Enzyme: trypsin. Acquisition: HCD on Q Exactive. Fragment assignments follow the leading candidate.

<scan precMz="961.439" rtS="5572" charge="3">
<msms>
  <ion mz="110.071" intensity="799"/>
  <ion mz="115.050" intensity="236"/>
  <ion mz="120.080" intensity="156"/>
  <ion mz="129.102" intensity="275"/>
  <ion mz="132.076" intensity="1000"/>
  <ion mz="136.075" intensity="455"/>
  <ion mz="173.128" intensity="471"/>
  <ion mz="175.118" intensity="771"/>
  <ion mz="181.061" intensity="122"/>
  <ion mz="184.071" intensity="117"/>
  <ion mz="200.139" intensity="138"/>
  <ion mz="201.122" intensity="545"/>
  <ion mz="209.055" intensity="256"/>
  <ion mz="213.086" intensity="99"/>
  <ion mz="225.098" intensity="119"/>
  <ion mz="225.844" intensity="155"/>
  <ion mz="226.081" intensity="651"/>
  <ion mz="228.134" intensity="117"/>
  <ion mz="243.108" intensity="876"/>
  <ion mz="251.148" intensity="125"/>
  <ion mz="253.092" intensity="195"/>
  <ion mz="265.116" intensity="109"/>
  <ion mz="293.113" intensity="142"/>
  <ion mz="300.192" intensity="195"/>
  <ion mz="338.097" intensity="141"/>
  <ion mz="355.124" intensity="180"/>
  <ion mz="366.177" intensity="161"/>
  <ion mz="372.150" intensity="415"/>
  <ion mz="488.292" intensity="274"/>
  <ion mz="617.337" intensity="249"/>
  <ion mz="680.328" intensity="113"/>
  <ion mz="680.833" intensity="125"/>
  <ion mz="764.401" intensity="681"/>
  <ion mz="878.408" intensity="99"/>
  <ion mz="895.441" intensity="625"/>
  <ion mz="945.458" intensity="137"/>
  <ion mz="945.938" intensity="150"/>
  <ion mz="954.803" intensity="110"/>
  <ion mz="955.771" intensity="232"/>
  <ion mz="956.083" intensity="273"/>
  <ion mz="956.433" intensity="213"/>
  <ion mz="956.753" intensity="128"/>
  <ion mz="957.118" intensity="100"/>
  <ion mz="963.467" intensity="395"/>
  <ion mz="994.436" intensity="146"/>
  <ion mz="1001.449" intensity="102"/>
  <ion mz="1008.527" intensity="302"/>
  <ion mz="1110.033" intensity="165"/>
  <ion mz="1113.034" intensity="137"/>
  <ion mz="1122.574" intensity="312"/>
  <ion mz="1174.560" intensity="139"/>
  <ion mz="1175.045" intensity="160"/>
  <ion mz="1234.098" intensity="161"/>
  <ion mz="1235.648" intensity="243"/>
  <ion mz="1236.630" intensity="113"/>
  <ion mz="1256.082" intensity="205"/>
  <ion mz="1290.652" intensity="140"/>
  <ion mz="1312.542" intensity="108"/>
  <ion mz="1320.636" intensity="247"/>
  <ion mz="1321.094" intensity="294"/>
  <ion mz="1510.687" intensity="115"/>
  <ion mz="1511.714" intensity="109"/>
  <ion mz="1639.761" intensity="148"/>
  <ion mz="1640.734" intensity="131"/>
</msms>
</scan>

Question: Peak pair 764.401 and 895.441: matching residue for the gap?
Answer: The peaks are 131.040 apart, matching methionine (M) with residue mass 131.040.

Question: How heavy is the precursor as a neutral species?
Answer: 2881.295 Da = 3 × (m/z − 1.00728).

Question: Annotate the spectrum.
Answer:
m/z 243.108: b2
m/z 110.071: H immonium
m/z 175.118: y1
m/z 764.401: y6
m/z 226.081: b2-17
m/z 895.441: y7
m/z 136.075: Y immonium
m/z 372.150: b3
m/z 1122.574: y9
m/z 1008.527: y8
m/z 488.292: y4
m/z 617.337: y5
m/z 1235.648: y10
m/z 955.771: p-17^3
m/z 1256.082: y20^2
m/z 253.092: internal-DH
m/z 355.124: b3-17
m/z 1110.033: y18^2
m/z 366.177: internal-LDH
m/z 120.080: F immonium
m/z 1639.761: y13
m/z 994.436: b16^2
m/z 293.113: internal-EY
m/z 1174.560: y19^2
m/z 200.139: internal-AK
m/z 945.458: y15^2
m/z 251.148: internal-HL
m/z 225.098: b2-18
m/z 228.134: internal-LN
m/z 265.116: internal-EY-28
m/z 878.408: y7-17

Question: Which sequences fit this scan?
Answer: NQEYETLDHLEC[Carbamidomethyl]DLNLMFENAKR
Reliability: 0.99

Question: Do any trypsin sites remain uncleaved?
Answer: 1, after K22.

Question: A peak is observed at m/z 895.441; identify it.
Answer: m/z 895.441, ion y7, the last 7 residues (MFENAKR), charge 1+.